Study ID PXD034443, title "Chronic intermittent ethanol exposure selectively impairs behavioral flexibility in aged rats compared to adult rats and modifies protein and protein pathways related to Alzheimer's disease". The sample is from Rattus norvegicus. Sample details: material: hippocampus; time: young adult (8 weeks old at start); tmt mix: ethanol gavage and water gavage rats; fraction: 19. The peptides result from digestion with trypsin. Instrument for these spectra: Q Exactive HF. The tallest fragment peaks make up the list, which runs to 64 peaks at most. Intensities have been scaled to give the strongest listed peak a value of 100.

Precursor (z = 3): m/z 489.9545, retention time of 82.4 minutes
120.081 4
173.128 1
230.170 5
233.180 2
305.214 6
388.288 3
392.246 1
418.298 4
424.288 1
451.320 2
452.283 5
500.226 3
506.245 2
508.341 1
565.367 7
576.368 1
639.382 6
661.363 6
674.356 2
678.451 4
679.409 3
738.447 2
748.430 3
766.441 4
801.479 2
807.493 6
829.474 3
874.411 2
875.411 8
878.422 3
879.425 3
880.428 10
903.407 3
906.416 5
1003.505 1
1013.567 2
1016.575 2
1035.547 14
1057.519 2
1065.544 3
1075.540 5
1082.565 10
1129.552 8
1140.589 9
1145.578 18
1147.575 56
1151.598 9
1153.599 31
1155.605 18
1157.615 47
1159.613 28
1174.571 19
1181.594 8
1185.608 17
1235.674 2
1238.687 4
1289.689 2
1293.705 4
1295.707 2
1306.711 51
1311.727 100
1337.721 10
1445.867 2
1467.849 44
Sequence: (tmtpro)-FLLEMGK(tmtpro), carrying a sodium ion in place of a proton (+21.982 Da) at an undetermined site
Estimated confidence: 40%
Observed mass: 1466.842 Da
Peak labels:
120.081: immonium F
305.214: tag ion
424.288: a1
451.320: y1
452.283: b1
508.341: y2
565.367: b2
639.382: y3
678.451: b3
801.479: a4
829.474: b4
1016.575: y6
1467.849: precursor